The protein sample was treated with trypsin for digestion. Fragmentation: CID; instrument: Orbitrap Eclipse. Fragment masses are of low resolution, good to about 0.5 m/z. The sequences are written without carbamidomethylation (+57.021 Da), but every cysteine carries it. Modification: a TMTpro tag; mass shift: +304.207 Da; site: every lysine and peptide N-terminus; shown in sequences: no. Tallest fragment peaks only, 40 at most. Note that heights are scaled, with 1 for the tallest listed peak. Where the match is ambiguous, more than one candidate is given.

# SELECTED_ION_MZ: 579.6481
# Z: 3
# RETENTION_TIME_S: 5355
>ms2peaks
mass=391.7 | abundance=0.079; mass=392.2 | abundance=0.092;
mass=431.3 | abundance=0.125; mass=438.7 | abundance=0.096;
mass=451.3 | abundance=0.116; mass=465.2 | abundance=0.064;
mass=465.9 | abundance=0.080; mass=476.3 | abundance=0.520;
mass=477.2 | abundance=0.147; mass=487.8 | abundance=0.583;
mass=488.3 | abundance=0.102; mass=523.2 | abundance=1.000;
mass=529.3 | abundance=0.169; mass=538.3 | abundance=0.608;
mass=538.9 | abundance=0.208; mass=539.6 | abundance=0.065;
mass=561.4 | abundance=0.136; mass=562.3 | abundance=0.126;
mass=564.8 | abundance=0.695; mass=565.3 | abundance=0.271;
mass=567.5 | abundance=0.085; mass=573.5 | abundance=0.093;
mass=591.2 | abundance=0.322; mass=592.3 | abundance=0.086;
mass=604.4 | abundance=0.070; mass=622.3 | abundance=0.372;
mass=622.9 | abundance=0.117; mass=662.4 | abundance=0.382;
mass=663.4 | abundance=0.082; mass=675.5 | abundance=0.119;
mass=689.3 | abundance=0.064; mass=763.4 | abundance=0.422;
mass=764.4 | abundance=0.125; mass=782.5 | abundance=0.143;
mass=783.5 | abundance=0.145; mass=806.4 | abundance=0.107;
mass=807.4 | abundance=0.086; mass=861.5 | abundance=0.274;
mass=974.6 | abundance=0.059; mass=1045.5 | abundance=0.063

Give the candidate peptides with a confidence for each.
#1 WLAGELTADPGFR (0.99)

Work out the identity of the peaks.
564.8,b8-H2O++
538.3,b7++
487.8,b6++
476.3,y4+
763.4,y7+
662.4,y6+
622.3,b9-H2O++
591.2,y5+
861.5,b5+
529.3,b7-H2O++
477.2,y4+ isotope
431.3,b5++
764.4,y7+ isotope
675.5,b3+
438.7,y8++
592.3,y5+ isotope
567.5,y11++
663.4,y6+ isotope
604.4,b2+
1045.5,y10-NH3+
974.6,b6+

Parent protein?
Low-specificity D-threonine aldolase (KY5_5127c, A0A291QFC8), residues 144 to 156.

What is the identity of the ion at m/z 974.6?
Ion b6+ is the peak at m/z 974.6: the first 6 residues (WLAGEL), charge 1+.

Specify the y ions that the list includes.
y4, y5, y6, y7, y8 and y11.

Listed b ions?
b2, b3, b5, b6 and b7.